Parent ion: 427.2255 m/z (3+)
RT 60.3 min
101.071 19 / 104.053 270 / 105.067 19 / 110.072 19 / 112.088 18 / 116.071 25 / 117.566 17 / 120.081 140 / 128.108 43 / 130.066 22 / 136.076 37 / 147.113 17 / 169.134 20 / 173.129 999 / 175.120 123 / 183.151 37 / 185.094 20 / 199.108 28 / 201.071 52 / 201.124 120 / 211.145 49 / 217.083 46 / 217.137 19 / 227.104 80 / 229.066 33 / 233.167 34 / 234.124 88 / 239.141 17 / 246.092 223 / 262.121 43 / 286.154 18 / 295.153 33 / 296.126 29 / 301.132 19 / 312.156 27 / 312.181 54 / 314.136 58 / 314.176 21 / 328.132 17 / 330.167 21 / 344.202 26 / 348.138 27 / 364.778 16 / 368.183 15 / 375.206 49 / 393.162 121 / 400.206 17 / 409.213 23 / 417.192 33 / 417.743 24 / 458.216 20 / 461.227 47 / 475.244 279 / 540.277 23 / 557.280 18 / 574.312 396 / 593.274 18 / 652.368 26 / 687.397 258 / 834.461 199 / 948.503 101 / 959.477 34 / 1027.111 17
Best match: SIMNFLVYHR (very high)
Modified residues: none | Elemental formula: C59H90N16O14S | Bond coverage: 8 of 9 | From protein: Long-chain-fatty-acid--CoA ligase 2 (FAA2, P39518) | Species: Saccharomyces cerevisiae
Ion assignments:
  104.053 immonium M
  110.072 immonium H
  112.088 immonium R-17
  120.081 immonium F
  136.076 immonium Y
  173.129 a2
  175.120 y1
  201.124 b2
  234.124 internal NF-28
  246.092 internal MN
  262.121 internal NF
  295.153 y2-17
  301.132 internal YH
  312.181 y2
  344.202 y5(2+)
  375.206 internal NFL
  393.162 internal MNF
  458.216 y3-17
  475.244 y3
  540.277 y8(2+)
  557.280 y4-17
  574.312 y4
  593.274 b5
  687.397 y5
  834.461 y6
  948.503 y7

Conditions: The sample under study is from Saccharomyces cerevisiae. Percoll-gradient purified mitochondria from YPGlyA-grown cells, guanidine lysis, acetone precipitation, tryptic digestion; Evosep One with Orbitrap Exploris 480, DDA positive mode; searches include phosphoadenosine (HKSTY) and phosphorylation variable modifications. Sample details: material: mitochondria; method: Orbitrap Exploris 480, DDA positive mode. The digesting enzyme was trypsin.